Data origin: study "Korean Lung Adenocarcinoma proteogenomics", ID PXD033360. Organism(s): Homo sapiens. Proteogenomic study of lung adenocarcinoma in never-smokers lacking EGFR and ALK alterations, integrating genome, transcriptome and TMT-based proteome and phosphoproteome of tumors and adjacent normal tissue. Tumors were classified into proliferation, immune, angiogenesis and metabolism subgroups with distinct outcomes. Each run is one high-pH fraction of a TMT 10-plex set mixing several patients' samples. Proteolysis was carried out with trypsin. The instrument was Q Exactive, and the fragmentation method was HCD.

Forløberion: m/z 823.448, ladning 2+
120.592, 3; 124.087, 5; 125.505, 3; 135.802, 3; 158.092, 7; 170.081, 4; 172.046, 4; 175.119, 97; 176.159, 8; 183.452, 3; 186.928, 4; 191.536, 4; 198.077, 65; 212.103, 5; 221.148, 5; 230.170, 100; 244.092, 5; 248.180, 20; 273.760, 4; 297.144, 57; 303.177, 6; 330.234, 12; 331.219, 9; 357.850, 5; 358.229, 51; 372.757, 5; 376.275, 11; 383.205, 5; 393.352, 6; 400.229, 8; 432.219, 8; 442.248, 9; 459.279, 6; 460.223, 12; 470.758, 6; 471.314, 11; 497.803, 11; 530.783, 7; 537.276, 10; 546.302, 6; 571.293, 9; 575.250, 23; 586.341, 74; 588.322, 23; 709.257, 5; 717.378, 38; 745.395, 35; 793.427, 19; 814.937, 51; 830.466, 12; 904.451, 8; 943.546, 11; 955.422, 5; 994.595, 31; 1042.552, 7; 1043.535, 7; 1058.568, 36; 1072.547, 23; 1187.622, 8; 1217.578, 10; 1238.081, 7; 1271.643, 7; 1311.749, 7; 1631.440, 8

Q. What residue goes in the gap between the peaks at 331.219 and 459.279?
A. A residue mass of 128.059, that of glutamine (Q), matches the observed gap of 128.060.

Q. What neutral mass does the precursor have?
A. It comes to 1644.881 Da, via (m/z − 1.00728) × 2.

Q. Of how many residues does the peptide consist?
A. A total of 11 residues.

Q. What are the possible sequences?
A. [TMT6plex]-QLDMILDEQRR
Assignment confidence: 99%

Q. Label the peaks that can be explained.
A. whole tag at 230.170; y1 at 175.119; b3 at 586.341; b1 at 358.229; precursor-NH3++ at 814.937; b4 at 717.378; b7 at 1058.568; y4 at 588.322; a1 at 330.234; b5 at 830.466; b6 at 943.546; b2 at 471.314; y3-NH3 at 442.248; y4-NH3 at 571.293; y2 at 331.219; b8 at 1187.622; y10-NH3 at 1271.643; y8-NH3 at 1043.535; y1-NH3 at 158.092; y8++ at 530.783; y8-H2O at 1042.552; y3 at 459.279

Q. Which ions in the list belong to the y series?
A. y1, y2, y3, y4 and y8.

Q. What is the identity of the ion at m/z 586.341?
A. mz=586.341; ion=b3; description=the first 3 residues (QLD), charge 1+

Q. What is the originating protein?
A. Protein ERGIC-53 (LMAN1, P49257), residues 351 to 361.